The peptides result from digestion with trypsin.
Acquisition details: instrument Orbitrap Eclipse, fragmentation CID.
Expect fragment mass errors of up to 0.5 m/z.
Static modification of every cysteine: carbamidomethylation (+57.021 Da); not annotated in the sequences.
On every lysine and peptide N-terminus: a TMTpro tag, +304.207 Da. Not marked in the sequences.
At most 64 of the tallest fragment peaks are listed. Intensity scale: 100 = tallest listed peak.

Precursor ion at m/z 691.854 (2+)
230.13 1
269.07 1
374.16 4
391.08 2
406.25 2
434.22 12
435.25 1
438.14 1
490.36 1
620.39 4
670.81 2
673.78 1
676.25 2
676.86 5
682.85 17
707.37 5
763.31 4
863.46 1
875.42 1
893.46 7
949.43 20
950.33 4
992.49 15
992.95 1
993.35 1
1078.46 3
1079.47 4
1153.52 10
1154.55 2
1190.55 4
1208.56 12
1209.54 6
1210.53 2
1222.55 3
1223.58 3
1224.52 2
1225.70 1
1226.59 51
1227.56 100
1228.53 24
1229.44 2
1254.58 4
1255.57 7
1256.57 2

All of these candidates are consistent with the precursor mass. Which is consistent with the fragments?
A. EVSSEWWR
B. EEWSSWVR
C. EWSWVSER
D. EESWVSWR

C.

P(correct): 0.99
Fragment assignments: 374.16: y3-NH3, 391.08: y3, 406.25: a1, 434.22: b1, 435.25: b1 M+1, 620.39: b2, 676.25: y5, 682.85: precursor-H2O^2, 707.37: b3, 763.31: y6, 875.42: b4-H2O, 893.46: b4, 949.43: y7, 950.33: y7 M+1, 992.49: b5, 1079.47: b6, 1190.55: b7-H2O, 1208.56: b7, 1209.54: b7 M+1